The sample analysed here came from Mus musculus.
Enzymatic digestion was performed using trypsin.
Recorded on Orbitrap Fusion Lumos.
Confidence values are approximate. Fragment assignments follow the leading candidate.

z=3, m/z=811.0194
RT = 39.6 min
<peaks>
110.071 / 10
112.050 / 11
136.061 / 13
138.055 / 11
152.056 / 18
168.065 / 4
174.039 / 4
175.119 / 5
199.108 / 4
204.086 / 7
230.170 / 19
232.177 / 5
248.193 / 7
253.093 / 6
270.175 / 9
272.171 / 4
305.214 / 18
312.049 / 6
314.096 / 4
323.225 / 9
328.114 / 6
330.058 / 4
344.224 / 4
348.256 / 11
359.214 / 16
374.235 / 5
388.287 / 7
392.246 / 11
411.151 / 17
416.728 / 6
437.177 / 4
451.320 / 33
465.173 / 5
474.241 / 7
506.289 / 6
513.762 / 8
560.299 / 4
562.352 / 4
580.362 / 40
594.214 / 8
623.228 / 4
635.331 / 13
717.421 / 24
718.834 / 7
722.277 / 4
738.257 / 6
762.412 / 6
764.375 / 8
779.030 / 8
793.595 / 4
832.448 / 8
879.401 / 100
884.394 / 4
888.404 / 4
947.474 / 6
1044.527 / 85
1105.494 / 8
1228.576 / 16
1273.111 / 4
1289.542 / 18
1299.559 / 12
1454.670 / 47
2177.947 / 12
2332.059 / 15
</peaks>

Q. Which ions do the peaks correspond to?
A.
- immonium H, 110.071
- int(DH), 253.093
- intact tag, 305.214
- int(DPD), 328.114
- y3++, 359.214
- b1, 392.246
- y4++, 416.728
- y1, 451.320
- int(PDDH), 465.173
- y5++, 474.241
- b2, 506.289
- y6-H2O++, 513.762
- y2-H2O, 562.352
- y2, 580.362
- int(PDDHE), 594.214
- b3, 635.331
- y3, 717.421
- b4, 764.375
- y4, 832.448
- b5, 879.401
- y5, 947.474
- y6, 1044.527
- b7, 1105.494
- y8-H3PO4, 1228.576
- b9-H3PO4, 1289.542
- y10-H3PO4, 1454.670

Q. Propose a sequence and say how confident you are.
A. [TMTpro]-SNEEDPES[Phospho]DPDDHEK[TMTpro] (confidence 99%)

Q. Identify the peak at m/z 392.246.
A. m/z 392.246 corresponds to b1, i.e. the first residue (S), charge 1+.